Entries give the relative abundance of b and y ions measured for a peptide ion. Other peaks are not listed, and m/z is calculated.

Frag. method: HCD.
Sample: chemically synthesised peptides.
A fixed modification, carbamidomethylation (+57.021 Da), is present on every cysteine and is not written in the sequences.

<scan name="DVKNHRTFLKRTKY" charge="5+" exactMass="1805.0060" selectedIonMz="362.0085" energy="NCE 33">
<mzs>182.081 215.103 250.805 310.176 348.214 375.704 404.756 404.912 450.598 465.937 478.290 488.613 528.814 531.311 567.325 606.864 675.394 695.420 732.415 808.504</mzs>
<intensities>0.90 0.05 0.04 0.09 0.19 0.05 0.16 0.23 0.67 0.24 0.14 1.00 0.07 0.48 0.21 0.16 0.34 0.31 0.38 0.13</intensities>
<label>"y1" "b2" "b6^3+" "y2" "y5^2+" "b6^2+" "y6^2+" "y9^3+" "y10^3+" "b11^3+" "y7^2+" "y11^3+" "y8^2+" "y12^3+" "y4" "y9^2+" "y10^2+" "y5" "y11^2+" "y6"</label>
</scan>

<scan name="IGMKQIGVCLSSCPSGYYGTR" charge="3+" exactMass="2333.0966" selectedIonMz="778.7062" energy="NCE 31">
<mzs>171.113 175.119 276.167 302.153 333.188 364.710 414.244 430.248 450.714 494.259 496.251 530.729 550.801 558.307 594.317 637.833 659.315 671.391 716.336 717.849 728.412 754.319 803.368 827.481 900.421 987.511 1060.452 1100.595 1147.484 1187.628 1234.516 1274.660 1347.600 1434.690 1507.630</mzs>
<intensities>0.02 0.04 0.01 0.01 0.06 0.01 0.02 0.01 0.22 0.09 0.09 0.08 0.02 0.08 0.03 0.01 0.04 0.11 0.13 0.01 0.07 0.01 0.15 0.21 1.00 0.09 0.15 0.04 0.17 0.02 0.21 0.02 0.05 0.02 0.01</intensities>
<label>"b2" "y1" "y2" "b3" "y3" "b7^2+" "b8^2+" "b4" "y8^2+" "b9^2+" "y4" "y9^2+" "b10^2+" "b5" "b11^2+" "b12^2+" "y5" "b6" "y6" "b13^2+" "b7" "y13^2+" "y7" "b8" "y8" "b9" "y9" "b10" "y10" "b11" "y11" "b12" "y12" "b13" "y13"</label>
</scan>

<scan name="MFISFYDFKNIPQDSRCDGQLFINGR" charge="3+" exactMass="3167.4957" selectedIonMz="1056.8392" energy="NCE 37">
<mzs>175.119 232.140 279.116 346.183 392.200 606.336 626.301 711.849 719.420 873.913 881.918 904.500 938.460 995.480 995.482 1059.529 1133.063 1190.577 1389.159 1422.691 1746.820</mzs>
<intensities>0.46 0.09 0.93 0.12 0.12 0.10 0.10 0.67 0.11 0.10 0.61 1.00 0.23 0.19 0.19 0.13 0.30 0.16 0.13 0.09 0.08</intensities>
<label>"y1" "y2" "b2" "y3" "b3" "y5" "b5" "y12^2+" "y6" "b14^2+" "y15^2+" "y8" "y16^2+" "b16^2+" "y17^2+" "y18^2+" "y19^2+" "y20^2+" "y23^2+" "y12" "b14"</label>
</scan>

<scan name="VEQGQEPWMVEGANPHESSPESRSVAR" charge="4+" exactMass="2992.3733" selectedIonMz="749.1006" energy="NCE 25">
<mzs>175.119 229.118 338.198 357.177 414.198 447.888 451.246 480.239 494.762 518.254 538.278 541.933 542.257 560.940 602.799 603.954 636.977 671.299 680.657 719.855 742.683 768.352 775.034 776.877 812.395 818.049 840.906 860.735 879.742 905.427 916.749 922.428 954.432 954.962 1020.482 1085.472 1113.521 1162.048 1184.541 1226.569</mzs>
<intensities>0.01 0.23 0.09 0.15 0.05 0.02 0.01 0.06 0.01 0.02 0.02 0.01 0.10 0.07 0.03 0.11 0.13 0.17 0.10 0.18 0.06 0.02 1.00 0.07 0.21 0.13 0.20 0.02 0.09 0.25 0.09 0.06 0.02 0.17 0.14 0.03 0.04 0.09 0.01 0.02</intensities>
<label>"y1" "b2" "y6^2+" "b3" "b4" "y12^3+" "y8^2+" "y13^3+" "y9^2+" "y14^3+" "y10^2+" "y15^3+" "b5" "y16^3+" "y11^2+" "y17^3+" "y18^3+" "b6" "y19^3+" "y13^2+" "y20^3+" "b7" "y21^3+" "y14^2+" "y15^2+" "y22^3+" "y16^2+" "y23^3+" "y24^3+" "y17^2+" "b25^3+" "y25^3+" "b8" "y18^2+" "y19^2+" "b9" "y20^2+" "y21^2+" "b10" "y22^2+"</label>
</scan>

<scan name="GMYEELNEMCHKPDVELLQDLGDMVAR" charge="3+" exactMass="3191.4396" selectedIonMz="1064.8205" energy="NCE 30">
<mzs>175.119 189.069 246.156 345.224 352.133 476.265 481.175 591.292 610.218 648.313 723.302 761.397 835.925 867.850 876.424 899.972 966.387 981.905 1004.483 1048.517 1114.037 1117.567 1178.558 1216.532 1230.651 1235.580 1292.122 1458.762 1670.842</mzs>
<intensities>0.27 0.24 0.08 0.08 0.44 0.68 0.29 0.06 0.24 0.67 0.15 0.83 0.13 0.15 0.93 0.23 0.16 0.09 1.00 0.17 0.17 0.68 0.07 0.07 0.37 0.24 0.16 0.17 0.43</intensities>
<label>"y1" "b2" "y2" "y3" "b3" "y4" "b4" "y5" "b5" "y6" "b6" "y7" "y15^2+" "b14^2+" "y8" "y16^2+" "b8" "b16^2+" "y9" "y18^2+" "y19^2+" "y10" "y20^2+" "b20^2+" "y11" "y21^2+" "y22^2+" "y13" "y15"</label>
</scan>

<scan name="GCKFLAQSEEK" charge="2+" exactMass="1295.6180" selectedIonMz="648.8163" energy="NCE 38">
<mzs>147.113 218.059 276.155 405.198 492.230 493.223 620.289 691.326 804.410 805.403 951.478 1079.573</mzs>
<intensities>0.57 0.43 0.52 0.33 0.85 0.57 0.11 1.00 0.90 0.34 0.86 0.14</intensities>
<label>"y1" "b2" "y2" "y3" "y4" "b4" "y5" "y6" "y7" "b7" "y8" "y9"</label>
</scan>

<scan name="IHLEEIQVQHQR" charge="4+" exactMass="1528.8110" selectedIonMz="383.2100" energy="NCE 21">
<mzs>175.119 220.622 223.126 247.142 251.150 265.812 284.651 303.178 303.507 311.663 334.185 364.234 368.205 398.215 432.235 440.236 454.757 472.916 493.277 519.278 568.295 622.320 667.363 735.404 795.422 863.462</mzs>
<intensities>0.07 0.07 0.01 0.04 0.33 0.03 0.07 0.15 0.09 0.07 0.53 0.22 0.01 0.89 0.01 0.30 0.30 0.06 0.26 0.06 0.25 1.00 0.09 0.10 0.02 0.01</intensities>
<label>"y1" "y3^2+" "y5^3+" "b4^2+" "b2" "y6^3+" "y4^2+" "y2" "y7^3+" "b5^2+" "y5^2+" "b3" "b6^2+" "y6^2+" "b7^2+" "y3" "y7^2+" "y11^3+" "b4" "y8^2+" "y4" "b5" "y5" "b6" "y6" "b7"</label>
</scan>

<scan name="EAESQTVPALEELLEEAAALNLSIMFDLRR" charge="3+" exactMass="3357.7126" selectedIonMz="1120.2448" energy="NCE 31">
<mzs>175.119 201.087 330.130 444.304 760.424 860.464 981.527 1038.070 1102.591 1167.112 1223.654 1259.173 1307.699 1515.302</mzs>
<intensities>0.10 0.04 0.05 0.14 0.03 0.06 0.03 0.05 0.08 0.04 0.04 0.03 1.00 0.05</intensities>
<label>"y1" "b2" "b3" "y3" "y13^2+" "y15^2+" "y17^2+" "y18^2+" "y19^2+" "y20^2+" "y21^2+" "y22^2+" "y23^2+" "y27^2+"</label>
</scan>

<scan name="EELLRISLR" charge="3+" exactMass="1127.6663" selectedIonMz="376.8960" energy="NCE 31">
<mzs>175.119 259.092 288.203 322.714 375.235 379.256 435.798 488.319 500.319</mzs>
<intensities>0.19 0.02 0.05 0.47 0.22 1.00 0.88 0.18 0.16</intensities>
<label>"y1" "b2" "y2" "y5^2+" "y3" "y6^2+" "y7^2+" "y4" "y8^2+"</label>
</scan>

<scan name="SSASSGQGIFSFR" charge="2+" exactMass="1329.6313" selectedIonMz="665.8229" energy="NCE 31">
<mzs>175.071 175.119 246.108 322.187 333.140 409.219 420.173 456.240 477.194 543.272 556.288 578.791 605.253 662.274 669.372 726.393 775.358 854.452 911.473 998.505 1085.537 1156.575</mzs>
<intensities>0.34 0.30 0.21 0.13 0.17 0.44 0.04 0.04 0.05 0.08 0.83 0.05 0.04 0.05 0.18 1.00 0.05 0.30 0.79 0.82 0.68 0.21</intensities>
<label>"b2" "y1" "b3" "y2" "b4" "y3" "b5" "y8^2+" "b6" "y10^2+" "y4" "y11^2+" "b7" "b8" "y5" "y6" "b9" "y7" "y8" "y9" "y10" "y11"</label>
</scan>

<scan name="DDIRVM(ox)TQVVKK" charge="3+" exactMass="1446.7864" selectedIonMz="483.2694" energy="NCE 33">
<mzs>147.113 187.642 231.061 237.176 250.627 275.208 300.161 301.205 344.145 351.729 373.679 374.276 424.203 425.247 473.345 474.781 488.232 500.246 537.766 552.832 599.315 601.403 609.374 666.887 702.451 746.350 847.398 849.486 948.555 975.456 1074.525 1173.593</mzs>
<intensities>0.58 0.01 0.63 0.06 0.14 0.70 0.07 0.04 0.03 0.07 0.18 0.55 0.10 0.05 0.82 0.05 0.05 0.45 0.03 0.53 0.43 0.25 1.00 0.26 0.31 0.22 0.10 0.04 0.03 0.08 0.04 0.02</intensities>
<label>"y1" "y3^2+" "b2" "y4^2+" "b4^2+" "y2" "b5^2+" "y5^2+" "b3" "y6^2+" "b6^2+" "y3" "b7^2+" "y7^2+" "y4" "y8^2+" "b8^2+" "b4" "b9^2+" "y9^2+" "b5" "y5" "y10^2+" "y11^2+" "y6" "b6" "b7" "y7" "y8" "b8" "b9" "b10"</label>
</scan>

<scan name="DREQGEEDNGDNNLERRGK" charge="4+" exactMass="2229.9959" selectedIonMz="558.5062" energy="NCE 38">
<mzs>147.113 204.134 272.135 293.633 360.235 401.178 436.757 493.778 516.336 529.237 551.292 579.802 586.258 636.824 694.337 715.301 758.859 844.343 959.370</mzs>
<intensities>0.06 0.05 0.16 0.05 0.05 0.40 0.14 0.99 0.16 0.50 0.15 1.00 0.80 0.88 0.85 0.64 0.56 0.15 0.13</intensities>
<label>"y1" "y2" "b2" "b5^2+" "y3" "b3" "y7^2+" "y8^2+" "y4" "b4" "y9^2+" "y10^2+" "b5" "y11^2+" "y12^2+" "b6" "y13^2+" "b7" "b8"</label>
</scan>